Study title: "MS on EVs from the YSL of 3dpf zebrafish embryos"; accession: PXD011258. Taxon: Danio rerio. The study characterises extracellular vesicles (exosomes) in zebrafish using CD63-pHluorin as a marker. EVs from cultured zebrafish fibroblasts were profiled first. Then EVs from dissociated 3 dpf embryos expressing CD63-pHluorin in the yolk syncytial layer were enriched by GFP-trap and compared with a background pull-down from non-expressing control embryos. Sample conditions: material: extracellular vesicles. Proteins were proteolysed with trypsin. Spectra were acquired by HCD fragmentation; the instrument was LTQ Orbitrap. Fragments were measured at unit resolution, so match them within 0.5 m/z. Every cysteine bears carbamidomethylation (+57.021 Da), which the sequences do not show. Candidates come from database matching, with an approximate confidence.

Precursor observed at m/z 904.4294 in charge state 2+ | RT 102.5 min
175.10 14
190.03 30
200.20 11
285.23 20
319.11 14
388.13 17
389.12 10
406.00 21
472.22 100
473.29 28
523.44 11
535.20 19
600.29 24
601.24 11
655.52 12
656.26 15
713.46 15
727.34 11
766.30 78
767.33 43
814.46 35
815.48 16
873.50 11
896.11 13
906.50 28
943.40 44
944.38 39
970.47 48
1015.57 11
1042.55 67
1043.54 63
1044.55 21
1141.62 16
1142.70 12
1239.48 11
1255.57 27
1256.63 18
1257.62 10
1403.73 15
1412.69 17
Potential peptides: {"(ac)-M(ox)ESFNVVETLQPAER": 0.99}
PTMs: acetylation on the N-terminus and oxidation on M1; Chemical formula: C77H122N20O28S; Precursor error: -0.9 ppm; Share of listed intensity explained: 63%; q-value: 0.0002; From protein: Very-long-chain 3-oxoacyl-CoA reductase-A (hsd17b12a, Q6P3L6); Residues: 1-15; Measured neutral mass: 1806.844 Da
What each peak is: 175.10 y1+ | 472.22 y4+ | 600.29 y5+ | 713.46 y6+ | 814.46 y7+ | 943.40 y8+ | 1042.55 y9+ | 1141.62 y10+ | 1255.57 y11+ | 190.03 b1+ | 319.11 b2+ | 406.00 b3+ | 766.30 b6+ | 388.13 b3-H2O+ | 535.20 b4-H2O+ | 473.29 y4+ isotope | 601.24 y5+ isotope | 767.33 b6+ isotope | 815.48 y7+ isotope | 1142.70 y10+ isotope | 1256.63 y11+ isotope